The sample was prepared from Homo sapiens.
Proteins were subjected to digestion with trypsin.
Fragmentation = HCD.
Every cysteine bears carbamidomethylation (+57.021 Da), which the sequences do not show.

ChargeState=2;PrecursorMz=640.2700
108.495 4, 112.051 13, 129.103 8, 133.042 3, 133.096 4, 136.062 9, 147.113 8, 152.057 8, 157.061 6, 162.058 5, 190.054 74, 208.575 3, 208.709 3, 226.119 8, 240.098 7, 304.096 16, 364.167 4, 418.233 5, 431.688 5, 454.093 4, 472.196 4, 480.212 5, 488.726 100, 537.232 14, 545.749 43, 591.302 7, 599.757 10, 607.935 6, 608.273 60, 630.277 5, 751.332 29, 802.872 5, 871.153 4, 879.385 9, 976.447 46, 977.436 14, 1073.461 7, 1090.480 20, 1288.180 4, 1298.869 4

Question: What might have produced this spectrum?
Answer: (+42.01)-M(+15.99)NPQCARCGK (confidence 0.99)

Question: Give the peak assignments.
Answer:
m/z 488.726: y8²⁺
m/z 190.054: b1
m/z 608.273: precursor-CH4SO²⁺
m/z 976.447: y8
m/z 545.749: y9²⁺
m/z 751.332: y6
m/z 1090.480: y9
m/z 304.096: b2
m/z 537.232: y9-NH3²⁺
m/z 879.385: y7
m/z 129.103: y1-H2O
m/z 147.113: y1
m/z 226.119: PQ internal
m/z 1073.461: y9-NH3
m/z 591.302: y5
m/z 240.098: b2-CH4SO
m/z 162.058: a1
m/z 480.212: y8-NH3²⁺
m/z 431.688: y7-NH3²⁺
m/z 364.167: y3
m/z 133.042: immonium C(cam)